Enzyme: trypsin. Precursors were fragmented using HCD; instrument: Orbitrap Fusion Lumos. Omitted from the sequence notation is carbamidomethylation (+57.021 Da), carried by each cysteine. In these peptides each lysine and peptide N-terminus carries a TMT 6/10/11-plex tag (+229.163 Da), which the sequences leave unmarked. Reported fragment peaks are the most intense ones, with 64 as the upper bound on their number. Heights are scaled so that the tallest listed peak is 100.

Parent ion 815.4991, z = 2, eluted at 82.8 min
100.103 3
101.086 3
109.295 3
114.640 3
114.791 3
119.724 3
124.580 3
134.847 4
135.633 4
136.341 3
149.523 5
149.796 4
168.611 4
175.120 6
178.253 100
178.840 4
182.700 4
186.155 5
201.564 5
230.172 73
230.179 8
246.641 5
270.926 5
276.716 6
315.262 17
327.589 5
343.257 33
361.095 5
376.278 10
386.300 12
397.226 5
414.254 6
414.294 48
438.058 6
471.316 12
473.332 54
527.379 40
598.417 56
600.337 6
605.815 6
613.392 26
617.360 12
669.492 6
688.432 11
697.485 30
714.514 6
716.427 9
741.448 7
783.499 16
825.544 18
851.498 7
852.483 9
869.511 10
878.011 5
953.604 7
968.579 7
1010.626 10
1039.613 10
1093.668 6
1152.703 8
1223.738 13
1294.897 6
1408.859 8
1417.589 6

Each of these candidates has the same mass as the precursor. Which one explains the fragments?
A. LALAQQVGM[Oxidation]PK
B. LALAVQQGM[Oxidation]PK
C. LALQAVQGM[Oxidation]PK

B, sequence LALAVQQGM[Oxidation]PK. Matched b and y ions by option: 8 for A, 10 for B and 8 for C.

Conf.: very strong, 99%
Assigned peaks: 230.172 [whole tag]; 598.417 [b4]; 473.332 [y2]; 414.294 [b2]; 527.379 [b3]; 343.257 [b1]; 697.485 [b5]; 613.392 [y4-64]; 825.544 [b6]; 315.262 [a1]; 783.499 [precursor-64(2+)]; 1223.738 [y10-64]; 386.300 [a2]; 376.278 [y1]; 1039.613 [y8-64]; 869.511 [y6-64]; 1010.626 [b8]; 1152.703 [y9-64]; 953.604 [b7]; 968.579 [y7-64]; 741.448 [y5-64]; 1093.668 [b9-64]; 600.337 [y9-17(2+)]; 669.492 [a5]